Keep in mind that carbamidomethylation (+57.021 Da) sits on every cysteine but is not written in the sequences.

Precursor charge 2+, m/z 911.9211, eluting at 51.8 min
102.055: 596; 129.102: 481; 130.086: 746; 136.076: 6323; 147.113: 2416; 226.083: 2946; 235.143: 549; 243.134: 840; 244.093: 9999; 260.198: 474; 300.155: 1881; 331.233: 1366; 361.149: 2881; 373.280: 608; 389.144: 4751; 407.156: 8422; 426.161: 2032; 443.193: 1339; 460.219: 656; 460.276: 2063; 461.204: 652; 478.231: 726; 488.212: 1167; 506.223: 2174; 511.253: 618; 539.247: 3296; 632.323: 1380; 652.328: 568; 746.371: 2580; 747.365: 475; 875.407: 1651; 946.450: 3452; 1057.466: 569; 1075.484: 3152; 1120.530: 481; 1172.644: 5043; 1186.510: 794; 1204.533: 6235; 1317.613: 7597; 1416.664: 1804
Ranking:
* ENYVIEEAENGDEAIK 0.99
PTMs: none; Theoretical neutral mass: 1821.8269 Da; Precursor error: +0.4 ppm; Bonds covered: 13 of 15; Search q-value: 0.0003; Protein: DNA-binding response regulator (resD, A0A0D7XQF7); Protein positions: 29-44; Neutral mass: 1821.828 Da
Identified fragments:
102.055: 596 = a1; 129.102: 481 = y1-H2O; 130.086: 746 = y1-NH3; 136.076: 6323 = Imm-Y; 147.113: 2416 = y1; 226.083: 2946 = b2-H2O; 235.143: 549 = ?; 243.134: 840 = IE internal; 244.093: 9999 = b2; 260.198: 474 = y2; 300.155: 1881 = ?; 331.233: 1366 = y3; 361.149: 2881 = ?; 373.280: 608 = ?; 389.144: 4751 = b3-H2O; 407.156: 8422 = b3; 426.161: 2032 = ?; 443.193: 1339 = ?; 460.219: 656 = ?; 460.276: 2063 = y4; 461.204: 652 = ?; 478.231: 726 = a4; 488.212: 1167 = b4-H2O; 506.223: 2174 = b4; 511.253: 618 = ?; 539.247: 3296 = ?; 632.323: 1380 = y6; 652.328: 568 = ?; 746.371: 2580 = y7; 747.365: 475 = ?; 875.407: 1651 = y8; 946.450: 3452 = y9; 1057.466: 569 = y10-H2O; 1075.484: 3152 = y10; 1120.530: 481 = ?; 1172.644: 5043 = ?; 1186.510: 794 = y11-H2O; 1204.533: 6235 = y11; 1317.613: 7597 = y12; 1416.664: 1804 = ?

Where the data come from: The analysed material came from Bacillus amyloliquefaciens. Sample details: strain: Ba168 (CGMCC 6462); material: culture supernatant proteins; medium: inorganic nitrogen medium (glucose, ammonium sulfate); time: 72 h; extract: ammonium sulfate precipitate, tryptic digest. The digestion used trypsin. Analysis was carried out on Q Exactive.